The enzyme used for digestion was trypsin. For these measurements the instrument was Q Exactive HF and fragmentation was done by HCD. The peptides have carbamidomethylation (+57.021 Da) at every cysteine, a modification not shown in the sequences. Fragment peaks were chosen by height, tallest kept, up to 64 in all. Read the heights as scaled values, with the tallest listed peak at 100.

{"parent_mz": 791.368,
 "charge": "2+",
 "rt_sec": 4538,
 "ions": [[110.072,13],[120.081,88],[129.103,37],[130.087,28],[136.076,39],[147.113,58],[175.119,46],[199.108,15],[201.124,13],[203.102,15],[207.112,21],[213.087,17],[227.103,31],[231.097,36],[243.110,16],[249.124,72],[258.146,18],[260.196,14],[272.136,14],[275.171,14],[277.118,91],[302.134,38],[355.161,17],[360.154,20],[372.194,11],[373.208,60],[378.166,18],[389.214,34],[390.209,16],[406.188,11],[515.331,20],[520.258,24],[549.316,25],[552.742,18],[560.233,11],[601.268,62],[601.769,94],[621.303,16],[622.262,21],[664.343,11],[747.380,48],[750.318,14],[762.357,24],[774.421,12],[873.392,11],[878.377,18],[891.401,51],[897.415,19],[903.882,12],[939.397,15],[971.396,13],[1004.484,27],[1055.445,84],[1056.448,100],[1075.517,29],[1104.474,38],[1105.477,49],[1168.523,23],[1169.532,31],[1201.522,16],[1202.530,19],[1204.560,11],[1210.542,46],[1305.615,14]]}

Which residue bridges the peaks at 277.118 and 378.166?
gap=101.048; residue=threonine (T); residue mass=101.048

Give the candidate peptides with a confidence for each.
FETEAIENQMNQK - 99%

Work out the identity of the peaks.
120.081,imm. F
129.103,y(1)-H2O
130.087,y(1)-NH3
147.113,y(1)
249.124,a(2)
258.146,y(2)-NH3
275.171,y(2)
277.118,b(2)
302.134,internal TEA
360.154,b(3)-H2O
378.166,b(3)
389.214,y(3)
520.258,y(4)
560.233,b(5)-H2O
762.357,y(6)
873.392,y(7)-H2O
891.401,y(7)
1004.484,y(8)
1075.517,y(9)
1204.560,y(10)
1305.615,y(11)

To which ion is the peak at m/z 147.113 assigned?
m/z 147.113 is identified as y(1), representing the last residue (K), charge 1+.

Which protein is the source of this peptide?
U3 small nucleolar ribonucleoprotein protein MPP10 (CELE_Y75B8A.7, Q9XW58, Caenorhabditis elegans), residues 430 to 442.